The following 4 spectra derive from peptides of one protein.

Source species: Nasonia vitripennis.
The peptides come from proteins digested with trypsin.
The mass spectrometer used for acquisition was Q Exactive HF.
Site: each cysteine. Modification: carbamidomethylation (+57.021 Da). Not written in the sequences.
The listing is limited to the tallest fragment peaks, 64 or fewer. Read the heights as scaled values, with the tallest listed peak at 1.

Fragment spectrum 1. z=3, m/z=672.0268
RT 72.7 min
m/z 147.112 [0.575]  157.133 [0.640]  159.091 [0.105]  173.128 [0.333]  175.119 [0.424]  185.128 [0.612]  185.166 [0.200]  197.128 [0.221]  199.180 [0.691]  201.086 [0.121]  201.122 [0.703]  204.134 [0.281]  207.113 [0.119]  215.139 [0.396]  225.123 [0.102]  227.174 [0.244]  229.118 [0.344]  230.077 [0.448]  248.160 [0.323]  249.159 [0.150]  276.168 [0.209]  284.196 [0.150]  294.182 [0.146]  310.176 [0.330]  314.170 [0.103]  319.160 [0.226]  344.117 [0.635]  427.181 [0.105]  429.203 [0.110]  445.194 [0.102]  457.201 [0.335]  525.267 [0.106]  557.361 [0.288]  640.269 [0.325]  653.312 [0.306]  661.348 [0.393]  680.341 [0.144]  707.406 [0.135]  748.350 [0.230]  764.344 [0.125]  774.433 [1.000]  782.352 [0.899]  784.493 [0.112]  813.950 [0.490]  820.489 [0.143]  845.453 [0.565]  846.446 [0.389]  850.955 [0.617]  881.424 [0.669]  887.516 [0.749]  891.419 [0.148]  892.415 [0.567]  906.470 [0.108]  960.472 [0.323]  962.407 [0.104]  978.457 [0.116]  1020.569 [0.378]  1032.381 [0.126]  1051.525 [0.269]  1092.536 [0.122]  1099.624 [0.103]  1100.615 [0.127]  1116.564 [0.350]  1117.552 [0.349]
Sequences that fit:
* LAEPPKVLDGLVEEDVYK (very strong, 99%)
What each peak is:
m/z 147.112 [0.575] [y_1]  157.133 [0.640] [a_2]  159.091 [0.105] [n/a]  173.128 [0.333] [n/a]  175.119 [0.424] [n/a]  185.128 [0.612] [b_2]  185.166 [0.200] [n/a]  197.128 [0.221] [n/a]  199.180 [0.691] [n/a]  201.086 [0.121] [n/a]  201.122 [0.703] [n/a]  204.134 [0.281] [n/a]  207.113 [0.119] [n/a]  215.139 [0.396] [n/a]  225.123 [0.102] [n/a]  227.174 [0.244] [n/a]  229.118 [0.344] [n/a]  230.077 [0.448] [n/a]  248.160 [0.323] [n/a]  249.159 [0.150] [n/a]  276.168 [0.209] [n/a]  284.196 [0.150] [n/a]  294.182 [0.146] [n/a]  310.176 [0.330] [y_2]  314.170 [0.103] [b_3]  319.160 [0.226] [n/a]  344.117 [0.635] [n/a]  427.181 [0.105] [n/a]  429.203 [0.110] [n/a]  445.194 [0.102] [n/a]  457.201 [0.335] [n/a]  525.267 [0.106] [n/a]  557.361 [0.288] [n/a]  640.269 [0.325] [n/a]  653.312 [0.306] [y_5]  661.348 [0.393] [n/a]  680.341 [0.144] [n/a]  707.406 [0.135] [n/a]  748.350 [0.230] [n/a]  764.344 [0.125] [y_6-H2O]  774.433 [1.000] [n/a]  782.352 [0.899] [y_6]  784.493 [0.112] [n/a]  813.950 [0.490] [n/a]  820.489 [0.143] [n/a]  845.453 [0.565] [n/a]  846.446 [0.389] [n/a]  850.955 [0.617] [y_15(2+)]  881.424 [0.669] [y_7]  887.516 [0.749] [n/a]  891.419 [0.148] [n/a]  892.415 [0.567] [n/a]  906.470 [0.108] [y_16-H2O(2+)]  960.472 [0.323] [n/a]  962.407 [0.104] [n/a]  978.457 [0.116] [n/a]  1020.569 [0.378] [b_10]  1032.381 [0.126] [n/a]  1051.525 [0.269] [y_9]  1092.536 [0.122] [n/a]  1099.624 [0.103] [n/a]  1100.615 [0.127] [n/a]  1116.564 [0.350] [n/a]  1117.552 [0.349] [n/a]

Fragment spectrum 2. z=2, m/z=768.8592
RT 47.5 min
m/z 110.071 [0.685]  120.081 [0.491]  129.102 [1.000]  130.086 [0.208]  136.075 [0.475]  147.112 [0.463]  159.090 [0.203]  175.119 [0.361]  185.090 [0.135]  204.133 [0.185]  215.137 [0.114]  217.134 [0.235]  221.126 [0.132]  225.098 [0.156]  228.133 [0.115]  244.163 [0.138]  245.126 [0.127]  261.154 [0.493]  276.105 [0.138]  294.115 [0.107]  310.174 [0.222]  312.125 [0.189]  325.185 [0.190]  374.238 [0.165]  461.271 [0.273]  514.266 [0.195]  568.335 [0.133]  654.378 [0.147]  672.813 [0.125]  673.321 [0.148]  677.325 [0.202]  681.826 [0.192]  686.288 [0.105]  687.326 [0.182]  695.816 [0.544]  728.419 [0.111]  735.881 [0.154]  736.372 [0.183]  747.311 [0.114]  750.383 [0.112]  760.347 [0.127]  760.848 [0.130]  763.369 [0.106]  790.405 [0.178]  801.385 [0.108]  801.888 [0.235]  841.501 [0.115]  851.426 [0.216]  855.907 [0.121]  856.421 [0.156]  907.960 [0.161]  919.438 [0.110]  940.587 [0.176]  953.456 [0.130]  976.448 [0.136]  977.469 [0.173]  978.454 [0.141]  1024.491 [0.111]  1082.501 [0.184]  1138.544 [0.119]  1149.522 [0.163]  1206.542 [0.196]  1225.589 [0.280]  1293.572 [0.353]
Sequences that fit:
* SSHSNAYLYGFYK (very strong, 99%)
What each peak is:
m/z 110.071 [0.685] [imm. H]  120.081 [0.491] [imm. F]  129.102 [1.000] [y_1-H2O]  130.086 [0.208] [y_1-NH3]  136.075 [0.475] [imm. Y]  147.112 [0.463] [y_1]  159.090 [0.203] [n/a]  175.119 [0.361] [n/a]  185.090 [0.135] [n/a]  204.133 [0.185] [n/a]  215.137 [0.114] [n/a]  217.134 [0.235] [n/a]  221.126 [0.132] [n/a]  225.098 [0.156] [n/a]  228.133 [0.115] [n/a]  244.163 [0.138] [n/a]  245.126 [0.127] [n/a]  261.154 [0.493] [n/a]  276.105 [0.138] [n/a]  294.115 [0.107] [b_3-H2O]  310.174 [0.222] [y_2]  312.125 [0.189] [b_3]  325.185 [0.190] [n/a]  374.238 [0.165] [n/a]  461.271 [0.273] [n/a]  514.266 [0.195] [y_4]  568.335 [0.133] [n/a]  654.378 [0.147] [n/a]  672.813 [0.125] [y_11-H2O(2+)]  673.321 [0.148] [y_11-NH3(2+)]  677.325 [0.202] [y_5]  681.826 [0.192] [y_11(2+)]  686.288 [0.105] [n/a]  687.326 [0.182] [n/a]  695.816 [0.544] [b_12(2+)]  728.419 [0.111] [n/a]  735.881 [0.154] [n/a]  736.372 [0.183] [n/a]  747.311 [0.114] [b_7]  750.383 [0.112] [n/a]  760.347 [0.127] [prec-NH3(2+)]  760.848 [0.130] [prec-NH3(2+) M+1]  763.369 [0.106] [n/a]  790.405 [0.178] [y_6]  801.385 [0.108] [n/a]  801.888 [0.235] [n/a]  841.501 [0.115] [n/a]  851.426 [0.216] [n/a]  855.907 [0.121] [n/a]  856.421 [0.156] [n/a]  907.960 [0.161] [n/a]  919.438 [0.110] [n/a]  940.587 [0.176] [n/a]  953.456 [0.130] [n/a]  976.448 [0.136] [n/a]  977.469 [0.173] [n/a]  978.454 [0.141] [n/a]  1024.491 [0.111] [n/a]  1082.501 [0.184] [n/a]  1138.544 [0.119] [y_9]  1149.522 [0.163] [n/a]  1206.542 [0.196] [n/a]  1225.589 [0.280] [y_10]  1293.572 [0.353] [n/a]
Probably co-isolated: FPSGGDENCISIGGK, charge 2, m/z 769.35; its peaks: y_2 204.133, b_2 245.126, y_3 261.154, y_4 374.238, y_5 461.271, y_9 977.469, y_11 1149.522, y_12 1206.542, y_13 1293.572

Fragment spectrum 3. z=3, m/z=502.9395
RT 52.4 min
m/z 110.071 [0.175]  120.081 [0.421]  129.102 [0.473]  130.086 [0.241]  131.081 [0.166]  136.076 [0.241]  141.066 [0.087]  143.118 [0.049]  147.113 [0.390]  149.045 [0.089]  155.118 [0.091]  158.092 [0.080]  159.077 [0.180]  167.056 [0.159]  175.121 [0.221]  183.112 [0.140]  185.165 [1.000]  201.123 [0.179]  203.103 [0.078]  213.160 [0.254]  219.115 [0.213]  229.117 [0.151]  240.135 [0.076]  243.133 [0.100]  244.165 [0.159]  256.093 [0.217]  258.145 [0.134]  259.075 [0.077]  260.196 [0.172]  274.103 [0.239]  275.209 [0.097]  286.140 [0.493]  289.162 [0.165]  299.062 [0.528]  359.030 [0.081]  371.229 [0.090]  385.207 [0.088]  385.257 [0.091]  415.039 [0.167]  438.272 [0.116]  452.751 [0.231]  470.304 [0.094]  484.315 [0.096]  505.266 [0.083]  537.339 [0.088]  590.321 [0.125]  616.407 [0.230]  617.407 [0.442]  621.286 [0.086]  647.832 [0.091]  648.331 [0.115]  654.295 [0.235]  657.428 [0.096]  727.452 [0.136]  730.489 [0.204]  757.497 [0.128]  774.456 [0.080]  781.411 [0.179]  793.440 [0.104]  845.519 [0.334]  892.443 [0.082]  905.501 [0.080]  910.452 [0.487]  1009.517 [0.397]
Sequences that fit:
* VLDGLVEEDVYKK (very strong, 99%)
What each peak is:
m/z 110.071 [0.175] [n/a]  120.081 [0.421] [n/a]  129.102 [0.473] [y_1-H2O]  130.086 [0.241] [y_1-NH3]  131.081 [0.166] [n/a]  136.076 [0.241] [imm. Y]  141.066 [0.087] [n/a]  143.118 [0.049] [n/a]  147.113 [0.390] [y_1]  149.045 [0.089] [n/a]  155.118 [0.091] [n/a]  158.092 [0.080] [n/a]  159.077 [0.180] [n/a]  167.056 [0.159] [n/a]  175.121 [0.221] [n/a]  183.112 [0.140] [n/a]  185.165 [1.000] [a_2]  201.123 [0.179] [n/a]  203.103 [0.078] [n/a]  213.160 [0.254] [b_2]  219.115 [0.213] [n/a]  229.117 [0.151] [n/a]  240.135 [0.076] [n/a]  243.133 [0.100] [n/a]  244.165 [0.159] [n/a]  256.093 [0.217] [n/a]  258.145 [0.134] [n/a]  259.075 [0.077] [n/a]  260.196 [0.172] [n/a]  274.103 [0.239] [n/a]  275.209 [0.097] [y_2]  286.140 [0.493] [LDG internal]  289.162 [0.165] [n/a]  299.062 [0.528] [n/a]  359.030 [0.081] [n/a]  371.229 [0.090] [n/a]  385.207 [0.088] [b_4]  385.257 [0.091] [n/a]  415.039 [0.167] [n/a]  438.272 [0.116] [y_3]  452.751 [0.231] [n/a]  470.304 [0.094] [n/a]  484.315 [0.096] [n/a]  505.266 [0.083] [y_8(2+)]  537.339 [0.088] [y_4]  590.321 [0.125] [y_10(2+)]  616.407 [0.230] [n/a]  617.407 [0.442] [n/a]  621.286 [0.086] [n/a]  647.832 [0.091] [y_11(2+)]  648.331 [0.115] [y_11(2+) M+1]  654.295 [0.235] [n/a]  657.428 [0.096] [n/a]  727.452 [0.136] [n/a]  730.489 [0.204] [n/a]  757.497 [0.128] [n/a]  774.456 [0.080] [n/a]  781.411 [0.179] [y_6]  793.440 [0.104] [n/a]  845.519 [0.334] [n/a]  892.443 [0.082] [y_7-H2O]  905.501 [0.080] [n/a]  910.452 [0.487] [y_7]  1009.517 [0.397] [y_8]

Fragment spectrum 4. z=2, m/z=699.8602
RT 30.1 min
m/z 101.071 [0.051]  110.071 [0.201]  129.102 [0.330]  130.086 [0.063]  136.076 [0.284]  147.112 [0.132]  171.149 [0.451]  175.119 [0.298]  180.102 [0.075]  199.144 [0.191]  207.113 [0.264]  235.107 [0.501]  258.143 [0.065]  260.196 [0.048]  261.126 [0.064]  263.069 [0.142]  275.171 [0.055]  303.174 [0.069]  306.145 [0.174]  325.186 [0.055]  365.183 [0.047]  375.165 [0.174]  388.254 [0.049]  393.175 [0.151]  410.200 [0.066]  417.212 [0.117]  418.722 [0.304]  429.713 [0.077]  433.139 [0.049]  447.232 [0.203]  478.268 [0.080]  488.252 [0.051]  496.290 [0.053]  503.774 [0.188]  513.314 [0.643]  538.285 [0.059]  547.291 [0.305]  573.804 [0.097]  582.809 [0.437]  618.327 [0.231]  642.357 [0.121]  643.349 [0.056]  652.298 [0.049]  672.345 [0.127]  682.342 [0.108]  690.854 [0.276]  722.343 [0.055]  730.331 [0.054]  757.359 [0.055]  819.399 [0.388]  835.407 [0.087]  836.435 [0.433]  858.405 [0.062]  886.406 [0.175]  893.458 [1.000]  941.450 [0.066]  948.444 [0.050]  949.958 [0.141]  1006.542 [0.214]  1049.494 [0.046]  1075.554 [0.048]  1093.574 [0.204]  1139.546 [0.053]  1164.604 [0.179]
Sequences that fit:
* YAASLGHGEPLQR (very strong, 99%)
What each peak is:
m/z 101.071 [0.051] [imm. Q]  110.071 [0.201] [imm. H]  129.102 [0.330] [n/a]  130.086 [0.063] [n/a]  136.076 [0.284] [imm. Y]  147.112 [0.132] [n/a]  171.149 [0.451] [n/a]  175.119 [0.298] [y_1]  180.102 [0.075] [n/a]  199.144 [0.191] [n/a]  207.113 [0.264] [a_2]  235.107 [0.501] [b_2]  258.143 [0.065] [SLG internal]  260.196 [0.048] [n/a]  261.126 [0.064] [n/a]  263.069 [0.142] [n/a]  275.171 [0.055] [n/a]  303.174 [0.069] [y_2]  306.145 [0.174] [b_3]  325.186 [0.055] [n/a]  365.183 [0.047] [a_4]  375.165 [0.174] [b_4-H2O]  388.254 [0.049] [n/a]  393.175 [0.151] [b_4]  410.200 [0.066] [n/a]  417.212 [0.117] [n/a]  418.722 [0.304] [y_7(2+)]  429.713 [0.077] [n/a]  433.139 [0.049] [n/a]  447.232 [0.203] [y_8(2+)]  478.268 [0.080] [n/a]  488.252 [0.051] [b_5-H2O]  496.290 [0.053] [y_4-NH3]  503.774 [0.188] [y_9(2+)]  513.314 [0.643] [y_4]  538.285 [0.059] [y_10-H2O(2+)]  547.291 [0.305] [y_10(2+)]  573.804 [0.097] [y_11-H2O(2+)]  582.809 [0.437] [y_11(2+)]  618.327 [0.231] [y_12(2+)]  642.357 [0.121] [y_5]  643.349 [0.056] [n/a]  652.298 [0.049] [n/a]  672.345 [0.127] [n/a]  682.342 [0.108] [n/a]  690.854 [0.276] [prec-H2O(2+)]  722.343 [0.055] [n/a]  730.331 [0.054] [n/a]  757.359 [0.055] [b_8]  819.399 [0.388] [n/a]  835.407 [0.087] [n/a]  836.435 [0.433] [y_7]  858.405 [0.062] [a_9]  886.406 [0.175] [b_9]  893.458 [1.000] [y_8]  941.450 [0.066] [n/a]  948.444 [0.050] [n/a]  949.958 [0.141] [n/a]  1006.542 [0.214] [y_9]  1049.494 [0.046] [n/a]  1075.554 [0.048] [y_10-H2O]  1093.574 [0.204] [y_10]  1139.546 [0.053] [n/a]  1164.604 [0.179] [y_11]

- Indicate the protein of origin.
  CAAX prenyl protease (A0A7M7QMY4).

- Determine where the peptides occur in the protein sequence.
  LAEPPKVLDGLVEEDVYK (58-75), VLDGLVEEDVYKK (64-76), SSHSNAYLYGFYK (272-284), YAASLGHGEPLQR (434-446).

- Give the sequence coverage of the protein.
  Covered residues: 45/486 (9%).